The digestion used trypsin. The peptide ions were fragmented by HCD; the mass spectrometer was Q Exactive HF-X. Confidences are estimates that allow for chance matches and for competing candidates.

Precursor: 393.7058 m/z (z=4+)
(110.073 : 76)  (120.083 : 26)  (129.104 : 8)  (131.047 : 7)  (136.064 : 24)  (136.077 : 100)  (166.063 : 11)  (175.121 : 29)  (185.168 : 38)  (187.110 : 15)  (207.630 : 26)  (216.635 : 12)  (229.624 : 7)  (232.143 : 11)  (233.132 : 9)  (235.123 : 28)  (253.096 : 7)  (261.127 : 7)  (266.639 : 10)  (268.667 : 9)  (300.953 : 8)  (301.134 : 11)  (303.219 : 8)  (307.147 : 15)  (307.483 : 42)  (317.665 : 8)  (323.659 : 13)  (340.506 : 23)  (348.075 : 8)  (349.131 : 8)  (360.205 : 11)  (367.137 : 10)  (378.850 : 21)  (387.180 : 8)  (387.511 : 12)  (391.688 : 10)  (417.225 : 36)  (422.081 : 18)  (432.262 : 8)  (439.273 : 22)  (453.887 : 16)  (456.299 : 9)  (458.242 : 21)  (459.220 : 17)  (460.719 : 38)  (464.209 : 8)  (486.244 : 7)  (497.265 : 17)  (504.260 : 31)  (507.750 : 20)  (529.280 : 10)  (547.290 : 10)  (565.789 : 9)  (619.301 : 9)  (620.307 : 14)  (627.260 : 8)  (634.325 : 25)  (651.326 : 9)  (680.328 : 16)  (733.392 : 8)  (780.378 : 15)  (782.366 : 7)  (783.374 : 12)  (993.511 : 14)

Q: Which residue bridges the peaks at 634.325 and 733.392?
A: Observed 99.067, residue mass 99.068, matched to valine (V).

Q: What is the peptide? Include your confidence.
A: VINDHPYVSDEKR (very high)

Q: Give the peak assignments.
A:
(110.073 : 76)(imm H)  (120.083 : 26)(?)  (129.104 : 8)(?)  (131.047 : 7)(?)  (136.064 : 24)(?)  (136.077 : 100)(imm Y)  (166.063 : 11)(?)  (175.121 : 29)(y1)  (185.168 : 38)(a2)  (187.110 : 15)(?)  (207.630 : 26)(y3-H2O^2)  (216.635 : 12)(y3^2)  (229.624 : 7)(?)  (232.143 : 11)(?)  (233.132 : 9)(?)  (235.123 : 28)(?)  (253.096 : 7)(?)  (261.127 : 7)(?)  (266.639 : 10)(?)  (268.667 : 9)(?)  (300.953 : 8)(?)  (301.134 : 11)(?)  (303.219 : 8)(y2)  (307.147 : 15)(?)  (307.483 : 42)(?)  (317.665 : 8)(y5^2)  (323.659 : 13)(?)  (340.506 : 23)(?)  (348.075 : 8)(?)  (349.131 : 8)(?)  (360.205 : 11)(?)  (367.137 : 10)(?)  (378.850 : 21)(?)  (387.180 : 8)(?)  (387.511 : 12)(?)  (391.688 : 10)(?)  (417.225 : 36)(?)  (422.081 : 18)(?)  (432.262 : 8)(y3)  (439.273 : 22)(?)  (453.887 : 16)(y11^3)  (456.299 : 9)(?)  (458.242 : 21)(?)  (459.220 : 17)(?)  (460.719 : 38)(?)  (464.209 : 8)(?)  (486.244 : 7)(?)  (497.265 : 17)(y8^2)  (504.260 : 31)(b9-H2O^2)  (507.750 : 20)(?)  (529.280 : 10)(y4-H2O)  (547.290 : 10)(y4)  (565.789 : 9)(y9^2)  (619.301 : 9)(?)  (620.307 : 14)(?)  (627.260 : 8)(?)  (634.325 : 25)(y5)  (651.326 : 9)(?)  (680.328 : 16)(y11^2)  (733.392 : 8)(y6)  (780.378 : 15)(?)  (782.366 : 7)(?)  (783.374 : 12)(?)  (993.511 : 14)(y8)
Likely also present: YPHEFSGGQR (3+), giving b2 261.127, y3 360.205, y4 417.225, y6 651.326, y7 780.378